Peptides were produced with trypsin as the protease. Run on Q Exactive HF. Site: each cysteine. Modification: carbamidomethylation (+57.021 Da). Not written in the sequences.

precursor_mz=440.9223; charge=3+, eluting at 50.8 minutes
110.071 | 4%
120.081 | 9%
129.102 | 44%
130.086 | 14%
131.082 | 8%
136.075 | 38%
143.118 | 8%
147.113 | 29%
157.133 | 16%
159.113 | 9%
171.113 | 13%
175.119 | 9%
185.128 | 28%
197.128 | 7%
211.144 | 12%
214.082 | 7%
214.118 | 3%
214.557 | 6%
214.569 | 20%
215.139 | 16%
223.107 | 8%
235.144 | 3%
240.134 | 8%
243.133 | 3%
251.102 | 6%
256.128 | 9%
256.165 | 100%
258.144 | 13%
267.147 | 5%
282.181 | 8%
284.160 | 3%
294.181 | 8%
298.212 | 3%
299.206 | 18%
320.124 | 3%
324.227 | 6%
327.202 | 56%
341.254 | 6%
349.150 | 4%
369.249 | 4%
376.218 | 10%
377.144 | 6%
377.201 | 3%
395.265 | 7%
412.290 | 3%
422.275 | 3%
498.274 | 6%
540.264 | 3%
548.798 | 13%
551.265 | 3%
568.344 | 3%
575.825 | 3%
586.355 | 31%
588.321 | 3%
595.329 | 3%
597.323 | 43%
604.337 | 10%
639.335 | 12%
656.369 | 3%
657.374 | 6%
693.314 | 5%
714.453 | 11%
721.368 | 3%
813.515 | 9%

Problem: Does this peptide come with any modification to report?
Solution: No, none.

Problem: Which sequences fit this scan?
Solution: LGSSYVKPITQK 0.99

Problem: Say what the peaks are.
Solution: 129.102 [y1-H2O], 136.075 [immonium Y], 586.355 [y5], 147.113 [y1], 130.086 [y1-NH3], 171.113 [b2], 258.144 [b3], 714.453 [y6], 604.337 [y11^2+], 376.218 [y3], 813.515 [y7], 143.118 [a2], 240.134 [b3-H2O], 575.825 [y10^2+], 568.344 [y5-H2O], 595.329 [y11-H2O^2+]

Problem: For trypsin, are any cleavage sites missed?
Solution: Count: 0.

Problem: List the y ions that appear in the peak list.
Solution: y1, y3, y5, y6, y7, y10 and y11.